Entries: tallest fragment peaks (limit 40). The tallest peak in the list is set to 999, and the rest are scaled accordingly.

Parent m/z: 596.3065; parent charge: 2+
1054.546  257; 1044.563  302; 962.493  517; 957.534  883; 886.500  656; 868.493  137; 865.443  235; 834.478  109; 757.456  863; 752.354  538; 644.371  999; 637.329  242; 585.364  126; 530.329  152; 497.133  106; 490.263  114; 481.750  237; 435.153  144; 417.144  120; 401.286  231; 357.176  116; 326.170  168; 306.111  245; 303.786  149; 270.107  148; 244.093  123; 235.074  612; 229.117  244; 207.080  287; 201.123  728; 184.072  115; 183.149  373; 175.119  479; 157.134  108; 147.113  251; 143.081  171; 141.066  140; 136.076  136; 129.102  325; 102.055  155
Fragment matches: {"175.119": "y1 +R", "401.286": "y3 +II", "530.329": "y4 +E", "644.371": "y5 +N", "757.456": "y6 +I", "886.500": "y7 +E", "957.534": "y8 +A", "1044.563": "y9 +S", "235.074": "b2 +M(ox)S", "306.111": "b3 +A", "435.153": "b4 +E", "868.493": "y7-H2O", "417.144": "b4-H2O", "207.080": "a2", "244.093": "int. NE", "357.176": "int. EIN", "102.055": "E immonium"}
Best hit: M(ox)SAEINEIIR (confident)
Mods: oxidation on M1; Bond coverage: 8 of 9; Taxon: Homo sapiens; Precursor neutral mass: 1190.598 Da; Residues the ladder does not order: none

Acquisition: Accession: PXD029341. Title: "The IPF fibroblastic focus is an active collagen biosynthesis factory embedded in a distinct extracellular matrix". Species sampled: Homo sapiens. The digest was prepared with trypsin. Note that the data were acquired on Q Exactive HF with HCD fragmentation.